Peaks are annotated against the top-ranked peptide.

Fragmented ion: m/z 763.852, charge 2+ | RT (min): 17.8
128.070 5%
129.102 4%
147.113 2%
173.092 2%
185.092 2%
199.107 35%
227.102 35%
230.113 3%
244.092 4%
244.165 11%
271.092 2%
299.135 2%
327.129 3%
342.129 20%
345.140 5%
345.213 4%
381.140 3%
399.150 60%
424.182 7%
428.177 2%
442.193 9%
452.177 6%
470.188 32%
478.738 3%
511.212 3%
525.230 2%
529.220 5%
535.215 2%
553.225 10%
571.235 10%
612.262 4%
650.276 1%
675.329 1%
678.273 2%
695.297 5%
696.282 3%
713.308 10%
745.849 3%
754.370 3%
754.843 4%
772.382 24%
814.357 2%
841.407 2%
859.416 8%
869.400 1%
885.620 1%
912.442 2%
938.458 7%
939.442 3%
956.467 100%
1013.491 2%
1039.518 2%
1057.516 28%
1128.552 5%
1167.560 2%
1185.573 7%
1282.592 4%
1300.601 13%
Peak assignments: 147.11 = y1 +K, 244.17 = y2 +P, 345.21 = y3 +T, 675.33 = y6 +SNE, 772.38 = y7 +P, 859.42 = y8 +S, 956.47 = y9 +P, 478.74 = y9 2+, 1057.52 = y10 +T, 1128.55 = y11 +A, 1185.57 = y12 +G, 1300.60 = y13 +D, 227.10 = b2 +(+26.02)-AE, 342.13 = b3 +D, 399.15 = b4 +G, 470.19 = b5 +A, 571.24 = b6 +T, 129.10 = y1-H2O, 754.37 = y7-H2O, 841.41 = y8-H2O, 938.46 = y9-H2O, 939.44 = y9-NH3, 1167.56 = y12-H2O, 1282.59 = y13-H2O, 381.14 = b4-H2O, 452.18 = b5-H2O, 553.23 = b6-H2O, 650.28 = b7-H2O, 199.11 = a2, 442.19 = a5, 754.84 = prec-H2O 2+, 173.09 = AT internal, 185.09 = PS internal, 230.11 = GAT internal, 244.09 = NE internal, 299.14 = PSN internal, 327.13 = NET-H2O internal, 345.14 = NET internal, 428.18 = PSNE internal, 612.26 = PSPSNE internal
ID: (+26.02)-AEDGATPSPSNETPK (prob. 0.80)
Precursor neutral mass: 1525.689 Da

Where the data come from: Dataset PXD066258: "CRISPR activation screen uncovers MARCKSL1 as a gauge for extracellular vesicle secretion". Origin (species): Homo sapiens. enzyme=trypsin. The fragmentation method was HCD.